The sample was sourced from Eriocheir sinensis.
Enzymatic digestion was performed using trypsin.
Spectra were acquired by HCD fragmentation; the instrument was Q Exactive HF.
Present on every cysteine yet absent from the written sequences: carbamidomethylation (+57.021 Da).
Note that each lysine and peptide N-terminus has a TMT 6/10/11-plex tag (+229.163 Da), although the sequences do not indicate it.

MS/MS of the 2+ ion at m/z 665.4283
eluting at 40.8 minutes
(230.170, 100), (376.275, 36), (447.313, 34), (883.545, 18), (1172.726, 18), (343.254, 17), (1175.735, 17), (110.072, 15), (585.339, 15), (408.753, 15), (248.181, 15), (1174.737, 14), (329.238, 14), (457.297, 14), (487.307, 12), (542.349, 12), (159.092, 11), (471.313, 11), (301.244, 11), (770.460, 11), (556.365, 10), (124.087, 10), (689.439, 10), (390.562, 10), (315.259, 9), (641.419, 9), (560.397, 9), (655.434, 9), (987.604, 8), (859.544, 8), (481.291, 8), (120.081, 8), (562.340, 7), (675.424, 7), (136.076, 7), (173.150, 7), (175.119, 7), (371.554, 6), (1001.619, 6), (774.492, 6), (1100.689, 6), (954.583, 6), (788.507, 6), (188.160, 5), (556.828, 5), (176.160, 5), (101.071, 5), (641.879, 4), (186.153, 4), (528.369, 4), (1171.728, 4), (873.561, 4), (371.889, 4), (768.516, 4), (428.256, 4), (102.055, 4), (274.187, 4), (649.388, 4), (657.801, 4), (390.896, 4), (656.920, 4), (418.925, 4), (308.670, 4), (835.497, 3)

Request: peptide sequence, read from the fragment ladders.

The 2+ precursor ion, m/z 665.4283, has neutral mass 1328.842 Da.

y series, read from the C-terminus, starting from water plus a proton (19.018):
y1 376.275: +357.257 = K(+229.16)
y2 447.313: +71.038 = A
y3 562.340: +115.027 = D
y4 675.424: +113.084 = L/I
y5 774.492: +99.068 = V
y6 873.561: +99.069 = V
y7 1001.619: +128.058 = Q
Delta mass, final y ion to intact peptide (MH+): 328.23 = V with the terminal +229.16

The b series goes from the N-terminus, and its starting value is a proton (1.007):
b1 329.238: +328.231 = V with the terminal +229.16
b2 457.297: +128.059 = Q
b3 556.365: +99.068 = V
b4 655.434: +99.069 = V
b5 768.516: +113.082 = L/I
b6 883.545: +115.029 = D
b7 954.583: +71.038 = A
What is left from the last b ion to MH+ less water: 357.26 = K(+229.16)

Matched to VQVVLDAK, 1328.843 Da calc. The ladders do not distinguish L from I.

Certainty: confident, 99%
Fragment assignments:
376.275 y1
447.313 y2
562.340 y3
675.424 y4
774.492 y5
873.561 y6
1001.619 y7
329.238 b1
457.297 b2
556.365 b3
655.434 b4
768.516 b5
883.545 b6
954.583 b7
301.244 a1
528.369 a3
656.920 precursor-17^2
101.071 Q immonium
230.170 cleaved tag